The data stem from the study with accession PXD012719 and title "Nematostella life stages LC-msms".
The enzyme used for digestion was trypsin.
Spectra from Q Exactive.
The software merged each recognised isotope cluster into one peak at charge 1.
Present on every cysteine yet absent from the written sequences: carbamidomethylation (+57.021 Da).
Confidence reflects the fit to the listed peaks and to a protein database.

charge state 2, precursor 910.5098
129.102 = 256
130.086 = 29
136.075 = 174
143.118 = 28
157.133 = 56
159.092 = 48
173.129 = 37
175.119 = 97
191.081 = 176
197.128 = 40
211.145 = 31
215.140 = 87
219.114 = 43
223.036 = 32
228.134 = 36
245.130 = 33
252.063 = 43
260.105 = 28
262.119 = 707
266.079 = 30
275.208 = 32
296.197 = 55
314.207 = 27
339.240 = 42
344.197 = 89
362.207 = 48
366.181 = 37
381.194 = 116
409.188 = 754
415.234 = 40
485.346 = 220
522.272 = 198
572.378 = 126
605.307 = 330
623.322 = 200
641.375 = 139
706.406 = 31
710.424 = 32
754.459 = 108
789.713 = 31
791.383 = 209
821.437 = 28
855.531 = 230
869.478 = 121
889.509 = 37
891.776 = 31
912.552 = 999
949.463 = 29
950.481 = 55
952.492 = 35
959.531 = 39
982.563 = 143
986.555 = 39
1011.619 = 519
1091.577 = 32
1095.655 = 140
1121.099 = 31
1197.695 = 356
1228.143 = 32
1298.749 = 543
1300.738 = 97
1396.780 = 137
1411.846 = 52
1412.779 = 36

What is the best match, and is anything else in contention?
(+43.01)-FAFITWVGPSVSPLKK (prob. 90%)

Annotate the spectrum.
275.208 y2 | 485.346 y4 | 572.378 y5 | 855.531 y8 | 912.552 y9 | 1011.619 y10 | 1197.695 y11 | 1298.749 y12 | 1411.846 y13 | 191.081 b1 | 262.119 b2 | 409.188 b3 | 522.272 b4 | 623.322 b5 | 129.102 y1-H2O | 130.086 y1-NH3 | 605.307 b5-H2O | 791.383 b6-H2O | 381.194 a3 | 197.128 internal IT-H2O | 211.145 internal PL | 215.140 internal IT | 219.114 internal AF | 339.240 internal PLK | 344.197 internal FIT-H2O | 362.207 internal FIT | 159.092 immonium W

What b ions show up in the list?
b1, b2, b3, b4 and b5.